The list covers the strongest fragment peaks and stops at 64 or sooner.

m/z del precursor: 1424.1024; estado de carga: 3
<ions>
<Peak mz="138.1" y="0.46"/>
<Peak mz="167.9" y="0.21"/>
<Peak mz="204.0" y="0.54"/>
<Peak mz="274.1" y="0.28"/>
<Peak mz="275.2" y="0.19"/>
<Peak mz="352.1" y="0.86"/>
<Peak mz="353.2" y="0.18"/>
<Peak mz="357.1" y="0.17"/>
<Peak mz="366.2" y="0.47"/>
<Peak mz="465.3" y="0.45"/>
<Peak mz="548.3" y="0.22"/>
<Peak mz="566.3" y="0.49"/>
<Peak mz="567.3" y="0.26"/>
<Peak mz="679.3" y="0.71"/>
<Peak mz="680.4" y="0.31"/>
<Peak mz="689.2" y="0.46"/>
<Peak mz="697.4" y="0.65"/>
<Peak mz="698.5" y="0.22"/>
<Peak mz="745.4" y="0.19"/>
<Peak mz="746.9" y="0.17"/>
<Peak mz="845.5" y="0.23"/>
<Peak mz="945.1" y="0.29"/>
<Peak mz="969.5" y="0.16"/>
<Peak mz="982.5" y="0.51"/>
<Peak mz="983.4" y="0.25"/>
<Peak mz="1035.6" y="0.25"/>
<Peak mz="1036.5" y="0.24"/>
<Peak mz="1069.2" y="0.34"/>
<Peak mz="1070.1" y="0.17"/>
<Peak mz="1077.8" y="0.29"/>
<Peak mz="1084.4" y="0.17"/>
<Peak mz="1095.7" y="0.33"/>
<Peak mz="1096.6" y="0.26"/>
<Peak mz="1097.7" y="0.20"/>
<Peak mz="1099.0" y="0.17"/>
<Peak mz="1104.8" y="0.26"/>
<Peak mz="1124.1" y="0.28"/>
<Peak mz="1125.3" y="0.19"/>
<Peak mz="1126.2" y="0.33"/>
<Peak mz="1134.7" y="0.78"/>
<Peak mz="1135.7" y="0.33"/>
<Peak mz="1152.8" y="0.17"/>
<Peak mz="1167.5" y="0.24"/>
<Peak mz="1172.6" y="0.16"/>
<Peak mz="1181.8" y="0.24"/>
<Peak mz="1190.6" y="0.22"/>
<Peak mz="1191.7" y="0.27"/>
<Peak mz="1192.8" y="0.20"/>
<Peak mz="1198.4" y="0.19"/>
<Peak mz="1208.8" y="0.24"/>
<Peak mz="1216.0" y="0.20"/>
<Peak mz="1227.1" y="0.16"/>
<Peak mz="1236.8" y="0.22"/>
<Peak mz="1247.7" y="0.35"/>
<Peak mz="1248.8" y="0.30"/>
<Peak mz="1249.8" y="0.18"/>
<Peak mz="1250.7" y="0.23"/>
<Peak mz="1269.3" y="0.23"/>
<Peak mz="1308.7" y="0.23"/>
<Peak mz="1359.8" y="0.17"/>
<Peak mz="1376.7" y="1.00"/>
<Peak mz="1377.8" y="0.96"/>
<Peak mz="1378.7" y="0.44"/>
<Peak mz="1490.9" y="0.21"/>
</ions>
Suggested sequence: TIHLTMPQLVLQGSYDLQ(deam)DLLAQAELPAILHTELNLQK selected as M+1, more likely than not, 80%; or TIHLTMPQ(deam)LVLQGSYDLQDLLAQAELPAILHTELNLQK selected as M+1, less likely, 5%
Protein match: Angiotensinogen (AGT, P01019)
Residues: 367-404
Organism: Homo sapiens
Observed mass: 4269.285 Da (M+1 peak)
Assignments (best match): y2^2+ (138.1); y2 (275.2); b3 (352.1); b3 iso1 (353.2); b4 (465.3); b5-H2O or y9^2+ (548.3); b5 (566.3); b6-H2O (679.3); b6-H2O iso1 (680.4); b6 (697.4); b6 iso1 (698.5); y13^2+ (745.4); y7 (845.5); y17^2+ (945.1); y8 (982.5); y8 iso1 (983.4); b9 (1035.6); b19-H2O^2+ (1069.2); y9 (1095.7); y9 iso1 (1096.6); b10 or b20^2+ (1134.7); y10 (1208.8); b22^2+ (1227.1); y22^2+ (1236.8); b11 (1247.7); b11 iso1 (1248.8); y34^3+ (1269.3); y12-NH3 (1359.8); y12 (1376.7); y12 iso1 (1377.8)

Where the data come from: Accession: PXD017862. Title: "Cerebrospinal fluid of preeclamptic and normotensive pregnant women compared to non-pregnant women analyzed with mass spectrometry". Organism: Homo sapiens. Conditions of this sample: material: cerebrospinal fluid. The protein sample was treated with trypsin for digestion. Acquired on Orbitrap Fusion Lumos with HCD. MS2 resolution: low (0.5 m/z tolerance).